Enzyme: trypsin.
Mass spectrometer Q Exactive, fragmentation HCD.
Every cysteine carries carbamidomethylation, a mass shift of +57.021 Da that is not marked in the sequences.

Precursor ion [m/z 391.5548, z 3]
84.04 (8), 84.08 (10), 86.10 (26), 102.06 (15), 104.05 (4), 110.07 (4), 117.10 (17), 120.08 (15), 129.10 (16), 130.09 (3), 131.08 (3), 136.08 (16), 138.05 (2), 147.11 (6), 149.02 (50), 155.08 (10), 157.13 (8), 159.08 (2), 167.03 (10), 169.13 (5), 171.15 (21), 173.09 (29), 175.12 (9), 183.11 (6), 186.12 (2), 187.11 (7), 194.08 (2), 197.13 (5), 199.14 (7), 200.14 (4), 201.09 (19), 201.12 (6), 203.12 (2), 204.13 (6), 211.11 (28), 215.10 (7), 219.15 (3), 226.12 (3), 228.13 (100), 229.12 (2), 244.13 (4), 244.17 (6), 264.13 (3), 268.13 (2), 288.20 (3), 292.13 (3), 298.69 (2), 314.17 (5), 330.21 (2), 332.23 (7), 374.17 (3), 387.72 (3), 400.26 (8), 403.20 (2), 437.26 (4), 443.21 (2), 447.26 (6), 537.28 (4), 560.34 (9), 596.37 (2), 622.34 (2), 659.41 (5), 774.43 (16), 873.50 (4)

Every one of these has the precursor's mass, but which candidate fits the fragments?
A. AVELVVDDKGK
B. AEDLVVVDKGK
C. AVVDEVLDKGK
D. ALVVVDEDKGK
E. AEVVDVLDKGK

AEVVDVLDKGK, labeled E.

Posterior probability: 99%
Fragment matches: 84.04 imm. E-H2O, 84.08 imm. K-NH3, 86.10 imm. L/I, 102.06 imm. E, 129.10 y1-H2O, 130.09 y1-NH3, 147.11 y1, 173.09 a2, 186.12 y2-H2O, 187.11 y2-NH3, 201.09 b2, 204.13 y2, 314.17 int VVD, 330.21 y6(2+), 332.23 y3, 387.72 y7(2+), 437.26 y8(2+), 443.21 int EVVD, 447.26 y4, 560.34 y5, 659.41 y6, 774.43 y7, 873.50 y8